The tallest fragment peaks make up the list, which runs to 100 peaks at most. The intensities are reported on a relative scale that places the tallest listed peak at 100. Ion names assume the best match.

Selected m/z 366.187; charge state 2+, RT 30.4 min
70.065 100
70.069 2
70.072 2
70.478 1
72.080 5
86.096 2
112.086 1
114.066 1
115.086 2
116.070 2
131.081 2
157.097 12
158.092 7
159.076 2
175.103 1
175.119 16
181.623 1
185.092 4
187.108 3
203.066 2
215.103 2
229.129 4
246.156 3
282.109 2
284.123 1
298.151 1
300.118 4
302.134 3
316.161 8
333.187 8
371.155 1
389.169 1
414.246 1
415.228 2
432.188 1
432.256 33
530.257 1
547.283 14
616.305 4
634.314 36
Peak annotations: 175.119 is y1 +R; 246.156 is y2 +A; 333.187 is y3 +S; 432.256 is y4 +V; 547.283 is y5 +D; 634.314 is y6 +S; 185.092 is b2 +PS; 300.118 is b3 +D; 158.092 is y1-NH3; 229.129 is y2-NH3; 316.161 is y3-NH3; 414.246 is y4-H2O; 415.228 is y4-NH3; 530.257 is y5-NH3; 616.305 is y6-H2O; 282.109 is b3-H2O; 157.097 is a2; 131.081 is internal-SA-CO; 159.076 is internal-SA; 187.108 is internal-VS; 203.066 is internal-SD; 215.103 is internal-DV; 284.123 is internal-SDV-H2O; 302.134 is internal-SDV; 389.169 is internal-SDVS; 70.065 is P immonium; 72.080 is V immonium; 112.086 is R-NH3 immonium
Proposed sequence: PSDVSAR
Reliability: 99%
Modified residues: none
Measured neutral mass: 730.359 Da
Specificity: one end was not made by the enzyme

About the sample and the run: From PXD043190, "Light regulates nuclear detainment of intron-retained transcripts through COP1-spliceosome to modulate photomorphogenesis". The origin of the sample is Arabidopsis thaliana. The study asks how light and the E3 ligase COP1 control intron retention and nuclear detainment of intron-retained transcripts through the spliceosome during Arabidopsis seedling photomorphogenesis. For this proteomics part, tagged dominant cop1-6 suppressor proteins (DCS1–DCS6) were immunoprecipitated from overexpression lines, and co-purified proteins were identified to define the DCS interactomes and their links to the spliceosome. The sample: genotype: DCS1 overexpression (YFP tag); treatment: immunoprecipitation bait DCS1 (YFP tag). Digestion: trypsin. Fragmentation by HCD; spectra measured on Orbitrap Fusion.